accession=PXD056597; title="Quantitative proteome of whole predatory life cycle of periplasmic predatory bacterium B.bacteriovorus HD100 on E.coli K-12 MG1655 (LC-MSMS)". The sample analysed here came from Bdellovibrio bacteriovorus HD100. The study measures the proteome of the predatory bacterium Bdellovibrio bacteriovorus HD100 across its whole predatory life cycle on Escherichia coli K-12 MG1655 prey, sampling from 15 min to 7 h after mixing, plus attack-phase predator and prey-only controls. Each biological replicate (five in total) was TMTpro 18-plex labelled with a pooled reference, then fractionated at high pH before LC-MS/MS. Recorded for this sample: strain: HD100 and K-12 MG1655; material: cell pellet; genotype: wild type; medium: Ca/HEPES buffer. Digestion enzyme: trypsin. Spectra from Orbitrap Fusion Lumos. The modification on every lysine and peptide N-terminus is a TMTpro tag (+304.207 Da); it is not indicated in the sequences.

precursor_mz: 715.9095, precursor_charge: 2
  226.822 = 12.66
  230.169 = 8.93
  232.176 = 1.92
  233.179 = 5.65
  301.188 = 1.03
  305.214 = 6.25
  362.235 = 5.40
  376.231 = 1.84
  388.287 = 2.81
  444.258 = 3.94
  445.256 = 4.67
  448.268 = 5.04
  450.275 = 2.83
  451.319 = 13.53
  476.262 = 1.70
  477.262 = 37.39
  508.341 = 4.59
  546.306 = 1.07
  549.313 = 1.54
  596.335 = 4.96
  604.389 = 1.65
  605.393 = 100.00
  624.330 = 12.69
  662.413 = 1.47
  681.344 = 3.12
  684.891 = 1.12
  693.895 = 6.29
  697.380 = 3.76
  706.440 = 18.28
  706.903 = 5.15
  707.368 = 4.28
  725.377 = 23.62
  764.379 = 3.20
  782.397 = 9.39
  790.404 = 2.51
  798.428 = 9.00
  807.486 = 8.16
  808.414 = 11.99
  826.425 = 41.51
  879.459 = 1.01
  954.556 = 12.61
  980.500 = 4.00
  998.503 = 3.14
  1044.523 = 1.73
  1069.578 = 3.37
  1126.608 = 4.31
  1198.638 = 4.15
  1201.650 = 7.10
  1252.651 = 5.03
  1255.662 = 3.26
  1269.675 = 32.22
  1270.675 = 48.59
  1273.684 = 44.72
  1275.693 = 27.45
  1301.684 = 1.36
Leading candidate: GDFTTPGK
Match confidence: 99%
Close rivals: nothing close
PTMs: only the fixed ones | Molecular formula: C52[13C]14H105N11[15N]4O19 | Calculated monoisotopic mass: 1429.8062 Da | Intensity explained: 55% | Protein: Glutamine--tRNA ligase (glnS, Q6MN89) | Neutral mass: 1429.804 Da
Peak identities: 451.319 = y1, 508.341 = y2, 605.393 = y3, 706.440 = y4, 807.486 = y5, 954.556 = y6, 1069.578 = y7, 362.235 = b1, 477.262 = b2, 624.330 = b3, 725.377 = b4, 826.425 = b5, 980.500 = b7, 707.368 = b4-18, 808.414 = b5-18, 596.335 = a3, 697.380 = a4, 798.428 = a5, 706.903 = precursor-18^2+, 305.214 = cleaved tag